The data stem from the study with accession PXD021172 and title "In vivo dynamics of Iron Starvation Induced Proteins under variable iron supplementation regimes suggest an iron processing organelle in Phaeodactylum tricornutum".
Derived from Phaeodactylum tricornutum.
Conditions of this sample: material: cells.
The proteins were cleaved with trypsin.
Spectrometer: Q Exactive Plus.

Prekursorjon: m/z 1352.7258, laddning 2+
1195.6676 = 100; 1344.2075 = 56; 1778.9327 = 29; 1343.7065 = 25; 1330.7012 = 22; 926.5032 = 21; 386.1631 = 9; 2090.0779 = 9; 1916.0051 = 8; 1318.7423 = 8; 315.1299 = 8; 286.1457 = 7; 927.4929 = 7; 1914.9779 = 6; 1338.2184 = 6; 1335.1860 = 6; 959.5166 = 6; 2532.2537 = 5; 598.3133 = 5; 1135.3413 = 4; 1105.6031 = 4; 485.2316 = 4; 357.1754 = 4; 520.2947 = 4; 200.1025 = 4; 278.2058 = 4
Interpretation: AQDAVLATRPFSETLQSVFGGLIQR 0.90
PTMs: none | Matched intensity: 80% | Bond coverage: 8 of 24 | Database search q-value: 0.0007 | Source protein: ATP synthase gamma chain, chloroplastic (ATPC, Q41075) | Protein positions: 90-114 | Species: Phaeodactylum tricornutum | Measured neutral mass: 2703.437 Da | Order not shown by the fragments: A1-Q2, A7-R9, P10-E13, T14-V18, F19-R25
Fragment assignments: 1318.7423 = y12, 1778.9327 = y16, 1195.6676 = y22^2+, 200.1025 = b2, 315.1299 = b3, 386.1631 = b4, 485.2316 = b5, 598.3133 = b6, 926.5032 = b9, 1914.9779 = b18, 286.1457 = y2-17, 959.5166 = y9-17, 2090.0779 = y19-17, 1343.7065 = parent-18^2+, 1344.2075 = parent-17^2+